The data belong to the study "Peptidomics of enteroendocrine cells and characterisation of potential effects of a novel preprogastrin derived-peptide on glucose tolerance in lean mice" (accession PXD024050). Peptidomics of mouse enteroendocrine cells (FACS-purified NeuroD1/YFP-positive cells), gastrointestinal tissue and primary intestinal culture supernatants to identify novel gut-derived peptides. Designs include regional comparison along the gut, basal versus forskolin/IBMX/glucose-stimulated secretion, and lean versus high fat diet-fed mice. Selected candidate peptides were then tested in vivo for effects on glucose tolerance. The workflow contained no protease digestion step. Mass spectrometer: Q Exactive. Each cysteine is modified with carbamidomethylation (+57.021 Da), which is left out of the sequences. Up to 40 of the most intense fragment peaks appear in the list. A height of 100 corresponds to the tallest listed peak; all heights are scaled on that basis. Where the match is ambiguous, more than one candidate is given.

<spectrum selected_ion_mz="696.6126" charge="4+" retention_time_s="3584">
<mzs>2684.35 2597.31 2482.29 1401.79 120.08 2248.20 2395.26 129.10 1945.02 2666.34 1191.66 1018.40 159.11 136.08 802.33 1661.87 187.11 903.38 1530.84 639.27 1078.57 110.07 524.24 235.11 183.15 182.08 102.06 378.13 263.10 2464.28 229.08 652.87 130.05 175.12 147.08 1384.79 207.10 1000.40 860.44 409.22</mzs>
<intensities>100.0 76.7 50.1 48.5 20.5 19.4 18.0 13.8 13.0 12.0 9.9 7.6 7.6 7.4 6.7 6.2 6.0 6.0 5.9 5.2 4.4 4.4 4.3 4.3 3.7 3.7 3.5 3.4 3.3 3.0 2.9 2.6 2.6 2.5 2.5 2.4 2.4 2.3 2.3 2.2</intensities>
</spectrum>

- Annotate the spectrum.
  175.12 -> y1 +R; 1078.57 -> y9; 1191.66 -> y10 +L; 652.87 -> y11++ +I; 1401.79 -> y12 +P; 1530.84 -> y13 +E; 1661.87 -> y14 +M; 1945.02 -> y17 +PSV; 2248.20 -> y19 +FR; 2395.26 -> y20 +F; 2482.29 -> y21 +S; 2597.31 -> y22 +D; 2684.35 -> y23 +S; 187.11 -> b2 +VS; 2464.28 -> y21-H2O; 2666.34 -> y23-H2O; 159.11 -> a2; 235.11 -> int(SF); 102.06 -> Imm-E; 120.08 -> Imm-F; 136.08 -> Imm-Y

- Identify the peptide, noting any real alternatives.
  VSDSFFRPSVMEPILGRAQYSQLR (confidence 99%)

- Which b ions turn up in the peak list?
  b2.

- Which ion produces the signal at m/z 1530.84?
  You are looking at y13 at m/z 1530.84, which corresponds to the last 13 residues (EPILGRAQYSQLR), charge 1+.

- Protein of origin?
  Perilipin-1 (Plin1, Q8CGN5), residues 491 to 514.

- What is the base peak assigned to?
  Peak at m/z 2684.35, assigned y23: the last 23 residues (SDSFFRPSVMEPILGRAQYSQLR), charge 1+.